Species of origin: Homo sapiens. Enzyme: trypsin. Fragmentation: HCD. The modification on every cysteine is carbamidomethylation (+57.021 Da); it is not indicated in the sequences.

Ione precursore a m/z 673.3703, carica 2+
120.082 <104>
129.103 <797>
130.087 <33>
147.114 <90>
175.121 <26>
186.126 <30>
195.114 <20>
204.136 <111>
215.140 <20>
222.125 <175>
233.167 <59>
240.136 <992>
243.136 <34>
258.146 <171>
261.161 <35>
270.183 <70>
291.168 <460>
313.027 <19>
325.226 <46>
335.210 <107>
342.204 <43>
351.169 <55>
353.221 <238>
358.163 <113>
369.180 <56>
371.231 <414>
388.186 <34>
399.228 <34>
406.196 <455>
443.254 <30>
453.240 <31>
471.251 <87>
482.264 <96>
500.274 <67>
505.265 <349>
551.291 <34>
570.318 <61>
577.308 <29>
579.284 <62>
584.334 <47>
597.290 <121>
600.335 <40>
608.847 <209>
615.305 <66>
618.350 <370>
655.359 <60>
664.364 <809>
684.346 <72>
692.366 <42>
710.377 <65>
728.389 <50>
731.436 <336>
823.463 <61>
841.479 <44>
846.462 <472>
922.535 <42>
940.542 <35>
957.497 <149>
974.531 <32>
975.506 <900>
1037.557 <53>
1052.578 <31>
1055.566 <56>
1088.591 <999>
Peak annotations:
* 147.114 = y1 +K
* 204.136 = y2 +G
* 291.168 = y3 +S
* 406.196 = y4 +D
* 505.265 = y5 +V
* 618.350 = y6 +L
* 731.436 = y7 +L
* 846.462 = y8 +D
* 975.506 = y9 +Q(deam)
* 1088.591 = y10 +I
* 608.847 = y11(2+) +K
* 258.146 = b2 +EK
* 371.231 = b3 +I
* 500.274 = b4 +Q(deam)
* 615.305 = b5 +D
* 728.389 = b6 +L
* 841.479 = b7 +L
* 940.542 = b8 +V
* 1055.566 = b9 +D
* 129.103 = y1-H2O
* 130.087 = y1-NH3
* 186.126 = y2-H2O
* 388.186 = y4-H2O
* 600.335 = y6-H2O
* 957.497 = y9-H2O
* 240.136 = b2-H2O
* 353.221 = b3-H2O
* 482.264 = b4-H2O
* 597.290 = b5-H2O
* 710.377 = b6-H2O
* 823.463 = b7-H2O
* 922.535 = b8-H2O
* 1037.557 = b9-H2O
* 664.364 = parent-H2O(2+)
* 215.140 = internal IQ(deam)-CO
* 243.136 = internal IQ(deam)
* 342.204 = internal DLL
* 358.163 = internal IQ(deam)D
* 471.251 = internal IQ(deam)DL
Leading candidate: EKIQ(deam)DLLVDSGK
Confidence: 0.99
Modifications: deamidation on Q4
Formula: C58H100N14O22
Theoretical neutral mass: 1344.7137 Da
Mass error: +9.2 ppm
Cleavages seen: 11 of 11
Protein match: Tumor necrosis factor receptor superfamily member 10A (TNFRSF10A, O00220)
Position in protein: 442-453
Protein's organism: Homo sapiens